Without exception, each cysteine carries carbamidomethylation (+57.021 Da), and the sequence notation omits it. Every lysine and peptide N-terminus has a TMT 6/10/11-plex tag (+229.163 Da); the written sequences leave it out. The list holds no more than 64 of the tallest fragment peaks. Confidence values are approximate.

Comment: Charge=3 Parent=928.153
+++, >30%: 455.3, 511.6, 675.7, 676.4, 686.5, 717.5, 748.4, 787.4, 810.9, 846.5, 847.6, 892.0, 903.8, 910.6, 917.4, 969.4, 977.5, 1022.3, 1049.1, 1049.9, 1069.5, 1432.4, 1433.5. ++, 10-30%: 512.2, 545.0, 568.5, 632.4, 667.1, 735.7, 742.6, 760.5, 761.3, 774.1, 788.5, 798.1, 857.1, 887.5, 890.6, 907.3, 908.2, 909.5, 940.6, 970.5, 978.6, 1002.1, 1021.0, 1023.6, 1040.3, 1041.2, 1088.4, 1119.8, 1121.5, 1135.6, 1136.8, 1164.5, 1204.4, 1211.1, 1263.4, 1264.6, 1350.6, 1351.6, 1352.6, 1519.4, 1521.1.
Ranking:
- GHSEVVAILQSPGDWMCPVNK - 99%
Modifications: only the fixed ones | Elemental formula: C117[13C]8H198N30[15N]2O35S2 | Explained intensity: 40% | Bond coverage: 9 of 20 | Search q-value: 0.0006 | Residues the ladder does not order: G1-A7, P12-D14, P18-N20
Fragment ions: 686.5 is y4, 846.5 is y5, 977.5 is y6, 760.5 is y11^2, 909.5 is b7, 455.3 is b7^2, 1135.6 is b9, 568.5 is b9^2, 632.4 is b10^2, 1350.6 is b11, 676.4 is b11^2, 810.9 is b14^2, 903.8 is b15^2, 969.4 is b16^2, 1049.1 is b17^2, 1204.4 is b20^2, 667.1 is b11-18^2, 1022.3 is y16^2 or b8, 847.6 is y5 isotope, 978.6 is y6 isotope

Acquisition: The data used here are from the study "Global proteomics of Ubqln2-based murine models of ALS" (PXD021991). The study covers Homo sapiens and Mus musculus. Recorded for this sample: material: hippocampus; tmt channels: Ubqln2 knockout and wild type littermates mixed; method: TMT10-plex SPS-MS3, Orbitrap Fusion; fraction: 2. Enzymatic digestion was performed using trypsin. Fragmentation was carried out by CID. Fragment m/z values are accurate only to about 0.5.